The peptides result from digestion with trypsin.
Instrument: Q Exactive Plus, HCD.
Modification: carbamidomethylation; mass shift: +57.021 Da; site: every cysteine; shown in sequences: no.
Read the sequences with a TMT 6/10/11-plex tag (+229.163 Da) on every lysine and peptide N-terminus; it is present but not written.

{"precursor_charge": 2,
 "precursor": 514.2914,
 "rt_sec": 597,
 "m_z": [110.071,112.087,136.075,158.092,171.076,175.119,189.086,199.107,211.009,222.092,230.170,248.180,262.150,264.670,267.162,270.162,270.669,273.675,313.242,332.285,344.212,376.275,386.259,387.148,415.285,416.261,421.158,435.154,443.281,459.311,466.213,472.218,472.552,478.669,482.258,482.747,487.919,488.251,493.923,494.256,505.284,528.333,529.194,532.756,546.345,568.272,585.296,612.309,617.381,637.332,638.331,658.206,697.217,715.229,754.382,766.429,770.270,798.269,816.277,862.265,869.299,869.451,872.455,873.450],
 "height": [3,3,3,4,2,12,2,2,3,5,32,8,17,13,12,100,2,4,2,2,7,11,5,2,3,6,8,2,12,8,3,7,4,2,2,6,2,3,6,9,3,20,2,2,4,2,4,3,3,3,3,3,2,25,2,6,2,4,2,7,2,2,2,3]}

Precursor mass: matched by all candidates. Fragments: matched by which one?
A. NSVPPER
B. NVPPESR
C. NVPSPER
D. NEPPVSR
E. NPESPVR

B.

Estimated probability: 98%
Fragment matches:
| m/z | ion |
|---|---|
| 112.087 | imm(R-NH3) |
| 158.092 | y1-NH3 |
| 175.119 | y1 |
| 230.170 | intact tag |
| 262.150 | y2 |
| 344.212 | b1 |
| 415.285 | a2 |
| 443.281 | b2 |
| 488.251 | y4 |
| 505.284 | prec-H2O++ |
| 568.272 | y5-NH3 |
| 585.296 | y5 |
| 766.429 | b5 |